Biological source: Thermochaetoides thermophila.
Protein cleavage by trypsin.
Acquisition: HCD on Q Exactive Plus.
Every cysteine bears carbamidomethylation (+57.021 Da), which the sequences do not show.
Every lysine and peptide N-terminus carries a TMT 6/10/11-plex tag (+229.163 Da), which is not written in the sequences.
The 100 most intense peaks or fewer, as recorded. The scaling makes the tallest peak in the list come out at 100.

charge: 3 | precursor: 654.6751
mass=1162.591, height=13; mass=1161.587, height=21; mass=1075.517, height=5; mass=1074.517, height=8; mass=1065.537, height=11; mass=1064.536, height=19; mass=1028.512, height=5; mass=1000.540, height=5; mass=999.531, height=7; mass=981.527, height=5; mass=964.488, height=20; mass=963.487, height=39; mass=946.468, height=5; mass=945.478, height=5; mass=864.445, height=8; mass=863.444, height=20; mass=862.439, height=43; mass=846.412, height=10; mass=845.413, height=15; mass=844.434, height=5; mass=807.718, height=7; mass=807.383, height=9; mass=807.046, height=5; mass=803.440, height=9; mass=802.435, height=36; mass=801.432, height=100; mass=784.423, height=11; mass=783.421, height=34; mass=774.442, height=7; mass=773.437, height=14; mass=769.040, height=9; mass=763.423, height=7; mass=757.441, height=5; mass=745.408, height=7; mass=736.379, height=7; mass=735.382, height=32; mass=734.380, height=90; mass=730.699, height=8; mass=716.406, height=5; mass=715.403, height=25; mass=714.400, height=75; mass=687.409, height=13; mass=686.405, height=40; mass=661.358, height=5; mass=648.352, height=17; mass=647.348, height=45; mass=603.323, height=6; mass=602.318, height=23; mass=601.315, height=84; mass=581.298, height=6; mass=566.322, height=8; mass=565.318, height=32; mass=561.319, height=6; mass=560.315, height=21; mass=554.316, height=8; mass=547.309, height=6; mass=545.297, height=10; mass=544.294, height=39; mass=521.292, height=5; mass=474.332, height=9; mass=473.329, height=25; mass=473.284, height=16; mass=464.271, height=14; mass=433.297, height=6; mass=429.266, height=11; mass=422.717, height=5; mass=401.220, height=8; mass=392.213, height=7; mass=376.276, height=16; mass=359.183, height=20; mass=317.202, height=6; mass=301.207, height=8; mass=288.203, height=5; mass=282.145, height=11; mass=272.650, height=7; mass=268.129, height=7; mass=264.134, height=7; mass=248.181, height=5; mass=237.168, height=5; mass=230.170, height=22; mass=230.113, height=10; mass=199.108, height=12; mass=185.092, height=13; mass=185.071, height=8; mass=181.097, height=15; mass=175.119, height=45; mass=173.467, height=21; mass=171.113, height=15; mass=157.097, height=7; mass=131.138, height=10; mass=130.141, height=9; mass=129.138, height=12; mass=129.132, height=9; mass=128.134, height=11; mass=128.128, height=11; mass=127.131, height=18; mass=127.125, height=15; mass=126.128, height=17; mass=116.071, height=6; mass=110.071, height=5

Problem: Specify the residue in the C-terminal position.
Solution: It is arginine (R).

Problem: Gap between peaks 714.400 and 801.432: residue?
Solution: The observed gap, 87.032, agrees with the residue mass of serine (S), 87.032.

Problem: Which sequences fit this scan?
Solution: AQDGISPTTQSSSGQIR
Confidence: 0.99
Runners-up: none close

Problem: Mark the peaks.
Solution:
801.432  b6
734.380  y7
601.315  b4
714.400  b5
647.348  y6
175.119  y1
862.439  y8
686.405  a5
544.294  b3
963.487  y9
802.435  b6 M+1
783.421  b6-H2O
735.382  y7 M+1
715.403  b5 M+1
602.318  b4 M+1
230.170  tag ion
1161.587  y11
560.315  y5
359.183  y7-NH3^2
863.444  y8 M+1
964.488  y9 M+1
1064.536  y10
127.131  tag reporter
126.128  tag reporter
648.352  y6 M+1
473.284  y4
845.413  y8-NH3
181.097  PT-H2O internal
127.125  tag reporter
171.113  GI internal
773.437  a6
185.092  SP internal
687.409  a5 M+1
1162.591  y11 M+1
199.108  PT internal
129.138  tag reporter
128.128  tag reporter
429.266  b2
784.423  b6-H2O M+1
1065.537  y10 M+1
128.134  tag reporter
545.297  b3 M+1
230.113  TQ internal
846.412  y8-NH3 M+1
131.138  tag reporter
130.141  tag reporter
803.440  b6 M+2
129.132  tag reporter
864.445  y8 M+2
301.207  b1
736.379  y7 M+2
157.097  SP-CO internal
999.531  b8
774.442  a6 M+1
561.319  y5 M+1
603.323  b4 M+2
581.298  y11^2
946.468  y9-NH3
288.203  y2
844.434  y8-H2O
981.527  b8-H2O
945.478  y9-H2O
1000.540  b8 M+1
716.406  b5 M+2
422.717  y8-H2O^2

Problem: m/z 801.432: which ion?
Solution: m/z 801.432, ion b6, the first 6 residues (AQDGIS), charge 1+.